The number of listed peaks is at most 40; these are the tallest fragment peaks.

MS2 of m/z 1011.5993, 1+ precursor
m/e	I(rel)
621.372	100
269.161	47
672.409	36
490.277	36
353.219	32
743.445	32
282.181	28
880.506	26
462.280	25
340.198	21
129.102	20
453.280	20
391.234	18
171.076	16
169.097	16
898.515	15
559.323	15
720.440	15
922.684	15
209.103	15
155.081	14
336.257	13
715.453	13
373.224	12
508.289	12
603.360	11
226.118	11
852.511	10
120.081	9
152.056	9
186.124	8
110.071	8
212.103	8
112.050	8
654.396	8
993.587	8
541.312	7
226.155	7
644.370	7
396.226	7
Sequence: KYVPAIAHL
Probability correct: 99%
Modifications: none; Precursor error: +0.7 ppm; Matched intensity: 69%; Bond coverage: 6 of 8; Protein: Probable serine carboxypeptidase CPVL (CPVL, Q9H3G5); Residues: 208-216; Taxon: Homo sapiens
Marked peaks:
y6 621.372
y2 269.161
b6 672.409
PAIAH internal 490.277
PAIA internal 353.219
b7 743.445
PAI internal 282.181
b8 880.506
y3 340.198
y4 453.280
b3 391.234
PA internal 169.097
b5 559.323
y7 720.440
AH internal 209.103
a7 715.453
a8 852.511
Imm-H 110.071
b6-H2O 654.396
precursor-H2O 993.587
b5-H2O 541.312

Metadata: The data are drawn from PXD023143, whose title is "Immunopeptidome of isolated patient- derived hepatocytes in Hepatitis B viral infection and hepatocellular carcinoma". The sample originates from Homo sapiens. The study maps HLA class I peptides presented by primary hepatocytes isolated from liver tissue of patients with HBV infection and/or hepatocellular carcinoma, to find HBV-derived and tumour-associated antigen peptides for immunotherapy. Hepatocytes from tumour-free and tumour tissues were isolated without perfusion, HLA-I complexes were immunoprecipitated, and the eluted peptides were identified by LC-MS/MS. No protease was used to prepare these peptides. MS instrument: Orbitrap Fusion Lumos | fragmentation: HCD.